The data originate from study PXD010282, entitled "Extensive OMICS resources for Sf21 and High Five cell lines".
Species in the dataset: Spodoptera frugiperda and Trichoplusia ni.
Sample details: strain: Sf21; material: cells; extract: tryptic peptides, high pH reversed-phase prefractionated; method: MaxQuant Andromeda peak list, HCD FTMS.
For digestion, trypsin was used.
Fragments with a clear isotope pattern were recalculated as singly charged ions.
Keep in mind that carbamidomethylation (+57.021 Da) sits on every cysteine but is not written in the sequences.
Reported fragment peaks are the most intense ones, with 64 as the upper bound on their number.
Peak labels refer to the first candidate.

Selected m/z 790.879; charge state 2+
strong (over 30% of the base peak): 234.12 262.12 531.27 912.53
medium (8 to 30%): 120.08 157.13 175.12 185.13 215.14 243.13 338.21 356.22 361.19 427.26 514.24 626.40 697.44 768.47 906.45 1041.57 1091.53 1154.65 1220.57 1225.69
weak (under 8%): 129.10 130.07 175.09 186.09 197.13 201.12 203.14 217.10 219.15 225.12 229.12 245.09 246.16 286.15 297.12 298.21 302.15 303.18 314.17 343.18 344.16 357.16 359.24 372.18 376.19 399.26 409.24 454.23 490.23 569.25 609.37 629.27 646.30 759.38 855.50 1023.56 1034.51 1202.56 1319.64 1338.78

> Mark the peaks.
531.27 → y4
234.12 → a2
262.12 → b2
120.08 → imm(F)
361.19 → b3
175.12 → y1
1091.53 → y9
1220.57 → y10
906.45 → y7
514.24 → y4-NH3
1319.64 → y11
646.30 → y5
759.38 → y6
229.12 → int(VE)
343.18 → b3-H2O
344.16 → b3-NH3
1202.56 → y10-H2O
201.12 → int(VE-CO)
286.15 → y2-NH3
186.09 → int(GQ)
1034.51 → y8
303.18 → y2
245.09 → b2-NH3
357.16 → int(PMQ)
629.27 → y5-NH3
376.19 → int(FVE)
490.23 → b4

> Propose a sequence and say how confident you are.
1) NFVEGQFLDPMQR, near certain

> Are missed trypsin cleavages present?
No missed sites.